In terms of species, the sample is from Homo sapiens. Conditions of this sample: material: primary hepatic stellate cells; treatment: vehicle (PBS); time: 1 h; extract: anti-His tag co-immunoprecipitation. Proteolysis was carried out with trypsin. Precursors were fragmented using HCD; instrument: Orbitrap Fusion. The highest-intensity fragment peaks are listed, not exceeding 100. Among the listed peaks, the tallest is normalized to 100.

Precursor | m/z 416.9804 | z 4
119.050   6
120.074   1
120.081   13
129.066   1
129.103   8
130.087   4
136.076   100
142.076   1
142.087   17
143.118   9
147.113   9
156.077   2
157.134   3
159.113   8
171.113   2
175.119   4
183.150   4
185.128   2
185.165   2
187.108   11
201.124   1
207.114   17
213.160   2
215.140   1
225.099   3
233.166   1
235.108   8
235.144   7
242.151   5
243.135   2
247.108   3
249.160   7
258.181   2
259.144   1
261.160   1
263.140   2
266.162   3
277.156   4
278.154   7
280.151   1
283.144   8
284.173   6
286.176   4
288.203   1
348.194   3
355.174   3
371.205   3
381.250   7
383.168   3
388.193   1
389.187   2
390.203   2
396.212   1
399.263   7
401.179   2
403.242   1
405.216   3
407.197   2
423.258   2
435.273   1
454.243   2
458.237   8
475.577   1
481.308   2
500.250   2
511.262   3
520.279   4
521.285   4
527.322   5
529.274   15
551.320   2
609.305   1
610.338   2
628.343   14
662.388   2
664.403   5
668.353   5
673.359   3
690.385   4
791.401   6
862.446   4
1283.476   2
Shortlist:
- K(cm)VIQYLAYVASSHK (confidence 0.75)
- another sequence or form (confidence 0.25)
Peaks accounted for:
- 129.10: y1-H2O
- 130.09: y1-NH3
- 136.08: immonium Y
- 143.12: internal VA-CO
- 147.11: y1
- 157.13: internal LA-CO
- 159.11: a1
- 171.11: internal VA
- 185.13: internal LA
- 185.17: internal VI-CO
- 207.11: internal AY-CO
- 213.16: internal VI
- 225.10: internal SH
- 235.11: internal AY
- 235.14: internal YV-CO
- 242.15: internal IQ
- 249.16: internal YL-CO
- 258.18: a2
- 263.14: internal YV
- 266.16: y2-H2O
- 277.16: internal YL
- 284.17: y2
- 286.18: b2
- 348.19: internal YLA
- 371.21: y3
- 381.25: b3-H2O
- 383.17: internal ASSH
- 396.21: y7^2+
- 399.26: b3
- 405.22: internal IQY
- 458.24: y4
- 511.26: y5-H2O
- 527.32: b4
- 529.27: y5
- 610.34: y6-H2O
- 628.34: y6
- 662.39: a5
- 673.36: b5-NH3
- 690.39: b5
- 791.40: y7
- 862.45: y8